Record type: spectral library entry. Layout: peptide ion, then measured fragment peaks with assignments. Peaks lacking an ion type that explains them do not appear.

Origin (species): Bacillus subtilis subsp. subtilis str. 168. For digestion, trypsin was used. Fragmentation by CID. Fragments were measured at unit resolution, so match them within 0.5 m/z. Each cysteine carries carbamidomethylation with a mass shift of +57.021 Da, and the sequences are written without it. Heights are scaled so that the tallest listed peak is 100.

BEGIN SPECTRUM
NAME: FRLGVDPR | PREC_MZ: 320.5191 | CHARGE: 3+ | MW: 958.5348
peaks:
m_z 136.57 ab 2 assignment y2^2
m_z 194.11 ab 9 assignment y3^2
m_z 243.67 ab 3 assignment y4^2
m_z 272.14 ab 76 assignment y2
m_z 287.20 ab 21 assignment b5^2
m_z 304.16 ab 5 assignment b2
m_z 335.81 ab 3 assignment b6-18^2
m_z 344.76 ab 100 assignment b6^2
m_z 387.19 ab 18 assignment y3
m_z 388.19 ab 3 assignment y3 isotope
m_z 406.96 ab 2 assignment y7^2
m_z 474.25 ab 8 assignment b4
m_z 475.39 ab 2 assignment b4 isotope
m_z 573.42 ab 6 assignment b5
m_z 574.35 ab 1 assignment b5 isotope
END SPECTRUM
Assignment confidence: 99%

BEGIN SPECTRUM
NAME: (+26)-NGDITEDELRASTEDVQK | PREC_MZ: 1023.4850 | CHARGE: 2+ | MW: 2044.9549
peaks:
m_z 313.11 ab 23 assignment b3
m_z 426.21 ab 10 assignment b4
m_z 489.32 ab 18 assignment y4
m_z 696.07 ab 8 assignment y12^2
m_z 771.43 ab 11 assignment b7
m_z 806.55 ab 11 assignment y7
m_z 859.62 ab 7 assignment y8-18
m_z 867.74 ab 100 assignment y15^2
m_z 877.55 ab 19 assignment y8
m_z 900.57 ab 7 assignment b8
m_z 953.76 ab 8 assignment y17^2
m_z 1146.71 ab 28 assignment y10
m_z 1147.75 ab 11 assignment y10 isotope
m_z 1169.73 ab 18 assignment b10
m_z 1170.61 ab 15 assignment b10 isotope
m_z 1240.74 ab 22 assignment b11
m_z 1275.79 ab 34 assignment y11
m_z 1276.67 ab 17 assignment y11 isotope
m_z 1327.75 ab 19 assignment b12
m_z 1328.78 ab 8 assignment b12 isotope
m_z 1373.90 ab 8 assignment y12-17
m_z 1390.80 ab 18 assignment y12
m_z 1391.82 ab 11 assignment y12 isotope
m_z 1428.78 ab 11 assignment b13
m_z 1557.83 ab 32 assignment b14
m_z 1558.91 ab 16 assignment b14 isotope
m_z 1603.92 ab 7 assignment y14-17
m_z 1621.03 ab 14 assignment y14
m_z 1621.97 ab 7 assignment y14 isotope
m_z 1672.79 ab 45 assignment b15
m_z 1673.90 ab 51 assignment b15 isotope
m_z 1771.93 ab 32 assignment b16
m_z 1772.92 ab 23 assignment b16 isotope
m_z 1900.04 ab 11 assignment b17
END SPECTRUM
Assignment confidence: 90%